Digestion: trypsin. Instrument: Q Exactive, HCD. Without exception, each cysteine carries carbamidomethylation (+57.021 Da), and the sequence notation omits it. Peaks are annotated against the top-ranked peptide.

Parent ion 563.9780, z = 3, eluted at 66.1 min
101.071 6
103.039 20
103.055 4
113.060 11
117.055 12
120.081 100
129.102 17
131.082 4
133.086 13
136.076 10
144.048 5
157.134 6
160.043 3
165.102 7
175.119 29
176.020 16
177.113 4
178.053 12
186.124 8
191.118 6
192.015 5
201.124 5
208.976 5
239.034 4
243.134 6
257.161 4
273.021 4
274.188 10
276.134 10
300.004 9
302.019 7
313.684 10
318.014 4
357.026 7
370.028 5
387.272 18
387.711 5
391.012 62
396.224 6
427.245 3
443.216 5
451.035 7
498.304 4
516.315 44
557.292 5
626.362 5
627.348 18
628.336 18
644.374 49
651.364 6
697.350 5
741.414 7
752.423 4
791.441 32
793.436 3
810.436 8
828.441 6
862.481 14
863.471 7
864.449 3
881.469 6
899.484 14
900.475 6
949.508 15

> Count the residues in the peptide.
Its length is 15 residues.

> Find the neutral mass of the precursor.
Neutral mass: 1688.912 Da; formula: (m/z − 1.00728) × 3.

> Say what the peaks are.
101.071 is immonium Q | 120.081 is immonium F | 175.119 is y1 | 186.124 is b2 | 201.124 is int LS | 243.134 is int IE | 257.161 is y2-17 | 274.188 is y2 | 276.134 is int FQ | 313.684 is y5-18(2+) | 387.272 is y3 | 387.711 is y6-17(2+) | 396.224 is y6(2+) | 443.216 is int IEEA | 498.304 is y4-18 | 516.315 is y4 | 557.292 is b5 | 626.362 is y5-18 | 627.348 is y5-17 | 628.336 is b6 | 644.374 is y5 | 741.414 is b7 | 791.441 is y6 | 810.436 is b8-18 | 828.441 is b8 | 862.481 is y7 | 881.469 is b9-18 | 899.484 is b9 | 949.508 is y8

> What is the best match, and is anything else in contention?
- GKIEEALSAFQELVR 99%

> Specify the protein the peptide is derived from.
Aspartate beta-hydroxylase (ASPH, A0ABI7WJA8), residues 375 to 389.

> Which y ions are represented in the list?
y1, y2, y3, y4, y5, y6, y7 and y8.

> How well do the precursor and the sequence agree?
The computed m/z is 563.9772; the error is therefore +1.4 ppm.